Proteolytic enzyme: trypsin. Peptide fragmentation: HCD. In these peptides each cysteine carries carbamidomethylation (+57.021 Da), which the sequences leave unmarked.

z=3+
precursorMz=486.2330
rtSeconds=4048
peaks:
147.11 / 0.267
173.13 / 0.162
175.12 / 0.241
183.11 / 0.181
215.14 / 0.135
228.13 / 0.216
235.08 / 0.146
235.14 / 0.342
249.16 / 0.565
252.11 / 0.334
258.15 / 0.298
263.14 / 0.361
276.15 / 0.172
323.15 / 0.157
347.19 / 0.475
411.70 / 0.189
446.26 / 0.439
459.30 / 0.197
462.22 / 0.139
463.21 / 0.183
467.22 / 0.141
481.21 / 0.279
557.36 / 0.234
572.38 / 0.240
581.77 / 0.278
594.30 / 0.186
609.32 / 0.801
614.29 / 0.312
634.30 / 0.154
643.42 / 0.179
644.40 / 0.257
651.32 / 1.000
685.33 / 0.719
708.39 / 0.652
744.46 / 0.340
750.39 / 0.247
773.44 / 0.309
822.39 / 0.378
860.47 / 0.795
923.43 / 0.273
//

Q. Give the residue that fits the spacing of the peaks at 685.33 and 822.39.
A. The step is 137.06; histidine (H) has residue mass 137.06 and matches it.

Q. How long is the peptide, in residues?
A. 11 residues.

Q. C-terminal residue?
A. Arginine, R.

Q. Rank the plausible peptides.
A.
* YLEQTHAFYER (confident, 99%)

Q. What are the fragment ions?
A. 175.12: y1 +R | 467.22: y3 +YE | 614.29: y4 +F | 685.33: y5 +A | 822.39: y6 +H | 411.70: y6²⁺ | 923.43: y7 +T | 462.22: y7²⁺ | 581.77: y9-H2O²⁺ | 249.16: a2
Probable co-eluting peptide: NHATGLGVVYVAEK, 3+, precursor 486.60. Ions: 147.11: y1 | 252.11: b2 | 276.15: y2 | 323.15: b3 | 347.19: y3 | 446.26: y4 | 481.21: b5 | 594.30: b6 | 609.32: y5 | 651.32: b7 | 708.39: y6 | 750.39: b8